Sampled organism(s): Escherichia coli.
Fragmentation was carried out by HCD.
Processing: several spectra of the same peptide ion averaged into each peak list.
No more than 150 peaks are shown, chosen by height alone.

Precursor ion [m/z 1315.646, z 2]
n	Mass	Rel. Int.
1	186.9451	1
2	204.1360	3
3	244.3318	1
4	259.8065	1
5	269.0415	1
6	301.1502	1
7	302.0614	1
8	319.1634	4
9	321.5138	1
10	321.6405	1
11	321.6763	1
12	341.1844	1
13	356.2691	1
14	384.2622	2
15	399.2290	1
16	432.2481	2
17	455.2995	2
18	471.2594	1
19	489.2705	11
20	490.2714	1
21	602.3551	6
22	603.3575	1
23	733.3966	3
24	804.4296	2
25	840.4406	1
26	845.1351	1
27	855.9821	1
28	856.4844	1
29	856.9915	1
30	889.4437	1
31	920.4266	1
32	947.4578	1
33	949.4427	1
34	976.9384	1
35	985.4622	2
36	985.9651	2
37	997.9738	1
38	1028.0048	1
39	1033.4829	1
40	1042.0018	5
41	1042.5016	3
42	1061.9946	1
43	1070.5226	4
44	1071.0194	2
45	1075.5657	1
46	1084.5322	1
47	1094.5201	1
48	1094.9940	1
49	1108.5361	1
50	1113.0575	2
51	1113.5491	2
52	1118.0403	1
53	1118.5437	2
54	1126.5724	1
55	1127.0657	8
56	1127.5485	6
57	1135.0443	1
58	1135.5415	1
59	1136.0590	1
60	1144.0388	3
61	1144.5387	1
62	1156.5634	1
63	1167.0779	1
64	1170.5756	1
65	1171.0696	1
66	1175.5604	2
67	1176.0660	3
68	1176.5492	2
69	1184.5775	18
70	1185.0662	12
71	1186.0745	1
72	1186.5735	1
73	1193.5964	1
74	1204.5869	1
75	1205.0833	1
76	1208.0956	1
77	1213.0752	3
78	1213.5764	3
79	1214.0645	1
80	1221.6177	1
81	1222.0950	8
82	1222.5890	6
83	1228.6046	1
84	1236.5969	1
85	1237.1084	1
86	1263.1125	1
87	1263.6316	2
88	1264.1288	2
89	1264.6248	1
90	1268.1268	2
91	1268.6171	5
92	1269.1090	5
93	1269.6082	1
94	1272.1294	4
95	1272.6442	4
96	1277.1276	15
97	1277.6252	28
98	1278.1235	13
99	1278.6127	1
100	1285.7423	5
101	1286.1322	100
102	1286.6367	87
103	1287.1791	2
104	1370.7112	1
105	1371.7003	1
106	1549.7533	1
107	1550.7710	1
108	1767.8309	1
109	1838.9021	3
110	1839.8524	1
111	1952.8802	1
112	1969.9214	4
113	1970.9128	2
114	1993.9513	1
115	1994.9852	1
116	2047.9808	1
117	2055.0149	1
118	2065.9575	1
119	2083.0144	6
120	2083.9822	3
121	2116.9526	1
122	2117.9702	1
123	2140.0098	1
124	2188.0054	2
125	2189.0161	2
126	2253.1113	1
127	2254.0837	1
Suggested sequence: KGVVAC[+57.0215]SAGNHAQGVSLSCAMLGIDGK, probability 90%
PTMs: carbamidomethylation on C6
Bonds covered: 9 of 26
Protein's organism: Escherichia coli
Residues the ladder does not order: K1-V4, C6-C19, G26-K27
Peak labels:
* 489.2705 = y5
* 602.3551 = y6
* 319.1634 = y3
* 733.3966 = y7
* 204.1360 = y2
* 384.2622 = b4
* 432.2481 = y4
* 804.4296 = y8
* 455.2995 = b5
* 490.2714 = y5 isotope
* 603.3575 = y6 isotope
* 356.2691 = a4
* 301.1502 = y3-H2O
* 471.2594 = y5-H2O